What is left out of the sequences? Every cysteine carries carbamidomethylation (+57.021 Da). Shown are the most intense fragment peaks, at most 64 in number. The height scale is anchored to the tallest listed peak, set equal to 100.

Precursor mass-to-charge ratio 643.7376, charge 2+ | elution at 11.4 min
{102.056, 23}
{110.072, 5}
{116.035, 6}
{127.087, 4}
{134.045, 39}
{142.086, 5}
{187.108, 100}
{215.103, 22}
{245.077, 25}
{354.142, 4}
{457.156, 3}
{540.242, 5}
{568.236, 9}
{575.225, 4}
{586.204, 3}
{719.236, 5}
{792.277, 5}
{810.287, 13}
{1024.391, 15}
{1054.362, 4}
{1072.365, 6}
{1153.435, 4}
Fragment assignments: 102.056 [immonium E], 110.072 [immonium H], 116.035 [y1-H2O+], 134.045 [y1+], 187.108 [a2+], 215.103 [b2+], 245.077 [y2-H2O+], 354.142 [int. ESH], 457.156 [int. PEDD], 540.242 [a5+], 568.236 [b5+], 586.204 [int. PEDDE], 719.236 [y6+], 1024.391 [b9+], 1054.362 [y9-H2O+], 1072.365 [y9+], 1153.435 [b10+]
Proposed peptides:
#1 DVESHPEDDED (prob. 0.90)
Formula: C50H71N13O27 | Calculated mass: 1285.4582 Da | Explained intensity: 90% | Source protein: Ribosome-binding factor A (rbfA, A1B5T9) | Position in protein: 128-138 | Protein's organism: Paracoccus denitrificans | Residues whose order the peaks leave open: D1-V2, E3-H5, P6-D9

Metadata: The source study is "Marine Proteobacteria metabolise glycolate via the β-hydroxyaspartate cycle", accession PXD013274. Organism: Paracoccus denitrificans PD1222. Sample details: strain: PD1222; material: cells; time: mid-exponential phase; extract: SDS lysate, tryptic peptides (SP3). The proteins underwent trypsin digestion. The instrument was Q Exactive.